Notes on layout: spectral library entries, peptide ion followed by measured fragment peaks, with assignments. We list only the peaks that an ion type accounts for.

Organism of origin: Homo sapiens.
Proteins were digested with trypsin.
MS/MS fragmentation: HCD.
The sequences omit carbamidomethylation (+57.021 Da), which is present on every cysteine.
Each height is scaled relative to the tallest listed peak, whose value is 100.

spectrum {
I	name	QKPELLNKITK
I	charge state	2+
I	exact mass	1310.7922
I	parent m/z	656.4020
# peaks
- m/z 101.0711 i 15 ann a1
- m/z 102.0551 i 9 ann Imm-E
- m/z 129.1020 i 78 ann y1-H2O
- m/z 147.1123 i 6 ann y1
- m/z 239.1494 i 85 ann b2-H2O
- m/z 240.1333 i 56 ann b2-NH3
- m/z 248.1619 i 11 ann y2
- m/z 340.1849 i 7 ann int PEL
- m/z 528.3267 i 23 ann y9++
- m/z 592.3721 i 7 ann y10++
- m/z 603.3840 i 8 ann y5
- m/z 647.4034 i 28 ann precursor-H2O++
- m/z 647.8926 i 65 ann precursor-NH3++
- m/z 695.4050 i 8 ann int PELLNK
- m/z 716.4704 i 8 ann y6
- m/z 829.5453 i 9 ann y7
- m/z 958.6033 i 6 ann y8
- m/z 1055.6472 i 100 ann y9
}
Confidence in the match: confident, 99%

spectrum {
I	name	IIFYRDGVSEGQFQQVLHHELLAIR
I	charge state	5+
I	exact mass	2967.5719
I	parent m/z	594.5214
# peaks
- m/z 101.0712 i 10 ann Imm-Q
- m/z 102.0550 i 7 ann Imm-E
- m/z 110.0714 i 9 ann Imm-H
- m/z 120.0806 i 100 ann Imm-F
- m/z 136.0754 i 12 ann Imm-Y
- m/z 175.1185 i 6 ann y1
- m/z 186.0868 i 7 ann int GQ
- m/z 199.1798 i 62 ann a2
- m/z 217.0815 i 5 ann int SE
- m/z 227.1745 i 21 ann b2
- m/z 276.1327 i 6 ann int QF
- m/z 426.2577 i 5 ann y7++
- m/z 494.7859 i 6 ann y8++
- m/z 535.3049 i 5 ann y13+++
- m/z 551.3273 i 7 ann y9++
- m/z 585.4060 i 6 ann y5
- m/z 600.8617 i 10 ann y10++
- m/z 655.8852 i 5 ann y11-H2O++
- m/z 656.3817 i 15 ann y11-NH3++
- m/z 664.8935 i 13 ann y11++
- m/z 714.4496 i 8 ann y6
- m/z 720.4114 i 18 ann y12-NH3++
- m/z 728.9193 i 17 ann y12++
- m/z 802.4526 i 30 ann y13++
- m/z 851.5123 i 14 ann y7
- m/z 886.4774 i 6 ann y15-NH3++
- m/z 886.9816 i 7 ann y15-NH3++ 13C
- m/z 894.9926 i 17 ann y15++
- m/z 988.5720 i 8 ann y8
- m/z 1101.6464 i 7 ann y9
}
Confidence in the match: confident, 99%